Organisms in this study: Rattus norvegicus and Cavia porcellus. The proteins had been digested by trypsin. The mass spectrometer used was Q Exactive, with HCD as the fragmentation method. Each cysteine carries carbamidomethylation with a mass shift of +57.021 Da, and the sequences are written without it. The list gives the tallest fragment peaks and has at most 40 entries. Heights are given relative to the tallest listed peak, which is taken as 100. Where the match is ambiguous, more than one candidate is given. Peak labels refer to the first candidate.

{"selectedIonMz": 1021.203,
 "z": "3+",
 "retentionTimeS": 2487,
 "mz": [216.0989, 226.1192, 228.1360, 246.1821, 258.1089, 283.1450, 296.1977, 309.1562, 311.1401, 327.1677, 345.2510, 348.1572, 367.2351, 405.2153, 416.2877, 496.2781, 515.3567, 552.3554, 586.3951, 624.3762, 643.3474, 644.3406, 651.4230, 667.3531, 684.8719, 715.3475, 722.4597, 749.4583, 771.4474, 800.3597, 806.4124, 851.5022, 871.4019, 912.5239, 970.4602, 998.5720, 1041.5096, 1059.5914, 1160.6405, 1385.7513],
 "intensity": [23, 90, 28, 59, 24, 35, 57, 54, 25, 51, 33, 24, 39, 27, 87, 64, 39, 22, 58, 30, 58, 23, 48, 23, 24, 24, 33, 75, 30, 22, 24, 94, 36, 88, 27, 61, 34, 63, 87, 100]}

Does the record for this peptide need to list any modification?
No reportable modification.

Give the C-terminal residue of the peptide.
Lysine (K)

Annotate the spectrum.
- 216.0989: int SQ
- 226.1192: int PQ
- 228.1360: b(2)
- 246.1821: y(2)
- 258.1089: int QE
- 283.1450: int FY-CO
- 296.1977: int PVV
- 309.1562: int PQT-H2O
- 311.1401: int FY
- 327.1677: int PQT
- 345.2510: y(3)
- 348.1572: int AEF
- 367.2351: int PVVA
- 405.2153: int YAVA
- 416.2877: y(4)
- 496.2781: int PVVAE
- 515.3567: y(5)
- 552.3554: b(5)
- 586.3951: y(6)
- 643.3474: int PVVAEF
- 644.3406: b(12)-H2O++
- 651.4230: b(6)
- 684.8719: y(12)-NH3++
- 722.4597: b(7)
- 749.4583: y(7)
- 800.3597: int PQTFYY
- 806.4124: y(14)-NH3++
- 851.5022: b(8)
- 912.5239: y(8)
- 998.5720: b(9)
- 1059.5914: y(9)
- 1160.6405: y(10)
- 1385.7513: y(12)

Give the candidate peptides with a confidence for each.
1) NLKPVVAEFYGSQENPQTFYYAVAVVK: 0.99

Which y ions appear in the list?
y2, y3, y4, y5, y6, y7, y8, y9, y10 and y12.

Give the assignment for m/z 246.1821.
Peak at m/z 246.1821, assigned y(2): the last 2 residues (VK), charge 1+.

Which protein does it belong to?
Transferrin-like domain-containing protein (Tf, H0UWJ0, Cavia porcellus), residues 95 to 121.